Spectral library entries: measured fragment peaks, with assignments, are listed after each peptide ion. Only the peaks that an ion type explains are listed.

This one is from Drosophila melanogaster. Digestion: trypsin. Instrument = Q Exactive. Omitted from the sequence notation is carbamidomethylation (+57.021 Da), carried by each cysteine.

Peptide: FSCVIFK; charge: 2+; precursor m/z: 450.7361
x=120.0810 y=999 Imm-F
x=129.1025 y=84 y1-H2O
x=130.0865 y=60 y1-NH3
x=133.0430 y=44 Imm-C(cam)
x=147.1129 y=106 y1
x=207.1126 y=154 a2
x=232.1121 y=52 internal CV-CO
x=235.1086 y=60 b2
x=248.0701 y=46 internal SC
x=260.1061 y=84 internal CV
x=276.1710 y=18 y2-H2O
x=294.1810 y=188 y2
x=347.1365 y=136 internal SCV
x=373.1898 y=59 internal CVI
x=377.1256 y=26 b3-H2O
x=407.2659 y=83 y3
x=460.2209 y=23 internal SCVI
x=506.3319 y=40 y4
x=666.3655 y=65 y5
x=753.3926 y=123 y6
Assignment confidence: very high, 99%

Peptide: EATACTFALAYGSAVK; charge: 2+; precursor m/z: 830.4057
x=102.0553 y=52 a1
x=129.1021 y=169 y1-H2O
x=130.0857 y=46 y1-NH3
x=133.0430 y=230 Imm-C(cam)
x=136.0758 y=58 Imm-Y
x=147.1125 y=171 y1
x=173.0920 y=197 a2
x=183.0764 y=151 b2-H2O
x=201.0871 y=213 b2
x=232.0751 y=69 internal AC
x=284.1234 y=593 b3-H2O
x=302.1341 y=259 b3
x=317.2194 y=176 y3
x=355.1620 y=440 b4-H2O
x=404.2481 y=82 y4
x=461.2721 y=421 y5
x=624.3367 y=600 y6
x=695.3712 y=581 y7
x=808.4573 y=594 y8
x=879.4894 y=999 y9
x=1026.5603 y=702 y10
x=1127.6160 y=602 y11
x=1287.6456 y=608 y12
Assignment confidence: very high, 99%

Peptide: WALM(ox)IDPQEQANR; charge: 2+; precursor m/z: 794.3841
x=159.0919 y=62 Imm-W
x=258.1242 y=174 b2
x=261.1271 y=104 internal LM(ox)
x=332.1646 y=61 internal ALM(ox)
x=371.2078 y=101 b3
x=488.2580 y=46 y4
x=518.2401 y=57 b4
x=842.4102 y=999 y7
x=957.4371 y=263 y8
x=1070.5122 y=304 y9
Assignment confidence: very high, 99%